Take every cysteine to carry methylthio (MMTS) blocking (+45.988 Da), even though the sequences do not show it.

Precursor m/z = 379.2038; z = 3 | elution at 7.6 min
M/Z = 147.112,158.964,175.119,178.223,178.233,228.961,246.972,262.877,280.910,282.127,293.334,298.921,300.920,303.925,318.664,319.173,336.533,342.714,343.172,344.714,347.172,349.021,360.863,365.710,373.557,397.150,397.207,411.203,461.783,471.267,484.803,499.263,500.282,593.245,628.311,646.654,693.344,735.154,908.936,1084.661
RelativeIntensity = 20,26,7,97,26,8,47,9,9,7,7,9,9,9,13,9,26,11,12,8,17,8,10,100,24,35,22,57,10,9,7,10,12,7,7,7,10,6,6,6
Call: RAN(+0.98)GVHGQPAK
Assignment confidence: 98%
Chemical formula: C47H78N18O15; Theoretical neutral mass: 1134.5894 Da; Precursor mass error: +0.1 ppm; Backbone bonds with an ion: 6 of 10; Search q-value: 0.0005; Protein: m7GpppN-mRNA hydrolase (Dcp2, Q9CYC6); Organism: Mus musculus
Identified fragments: 411.203 [b(8)++]; 147.112 [y(1)]; 347.172 [b(7)++]; 318.664 [b(6)++]; 343.172 [b(3)]; 500.282 [y(5)]; 499.263 [b(5)]; 693.344 [b(7)]; 471.267 [a(5)]; 319.173 [y(6)++]

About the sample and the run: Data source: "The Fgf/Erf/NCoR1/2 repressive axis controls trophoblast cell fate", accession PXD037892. Sample organism: Mus musculus. Recorded for this sample: strain: TSGFP trophoblast stem cell line; material: trophoblast stem cells; genotype: Tbl1x-3xFlag overexpression; treatment: PD0325901; dose: 3 µM; extract: anti-FLAG co-immunoprecipitation of nuclear extract, on-bead digest; method: Orbitrap Fusion Lumos. Proteolysis: trypsin. Fragmentation was carried out by HCD.